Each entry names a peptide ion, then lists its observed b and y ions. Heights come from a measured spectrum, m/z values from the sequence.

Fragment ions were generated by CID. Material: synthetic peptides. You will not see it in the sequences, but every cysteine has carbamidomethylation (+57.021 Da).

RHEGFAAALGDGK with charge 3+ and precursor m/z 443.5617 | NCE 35
147.113 4 y1
204.134 14 y2
212.109 2 b3++
240.619 4 b4++
245.137 5 y5++
280.656 4 y6++
294.167 7 b2
314.154 25 b5++
316.174 8 y7++
319.161 5 y3
349.672 71 b6++
351.693 7 y8++
376.183 59 y4
385.191 100 b7++
420.709 76 b8++
423.210 4 b3
425.227 15 y9++
477.251 55 b9++
480.231 5 b4
489.267 44 y5
505.762 5 b10++
560.304 46 y6
563.275 22 b11++
586.788 2 y12++
591.786 4 b12++
627.300 16 b5
631.341 27 y7
698.337 13 b6
702.378 10 y8
769.374 6 b7
840.411 11 b8
849.446 1 y9

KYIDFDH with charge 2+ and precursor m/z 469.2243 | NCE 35
156.077 22 y1
271.104 6 y2
292.166 8 b2
405.250 12 b3
418.172 37 y3
520.277 24 b4
533.199 22 y4
646.283 57 y5
667.345 4 b5
782.372 31 b6
809.346 100 y6

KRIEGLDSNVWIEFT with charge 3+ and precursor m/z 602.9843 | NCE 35
267.134 7 y2
349.221 1 b6++
396.177 3 y3
398.287 1 b3
406.735 11 b7++
450.251 2 b8++
507.272 4 b9++
509.261 2 y4
556.807 30 b10++
584.352 5 b5
649.846 12 b11++
695.340 4 y5
697.436 3 b6
706.388 21 b12++
770.910 100 b13++
794.408 1 y6
812.462 2 b7
844.444 74 b14++

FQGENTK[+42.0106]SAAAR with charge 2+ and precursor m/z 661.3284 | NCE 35
246.156 6 y2
276.134 24 b2
317.193 10 y3
333.156 5 b3
388.230 10 y4
430.733 1 y8++
462.198 6 b4
475.262 30 y5
495.254 1 y9++
523.765 5 y10++
576.241 4 b5
587.794 7 y11++
645.368 18 y6
677.289 2 b6
746.416 14 y7
847.394 7 b7
860.458 26 y8
934.427 2 b8
989.501 8 y9
1005.464 4 b9
1046.522 100 y10
1076.501 4 b10
1147.538 4 b11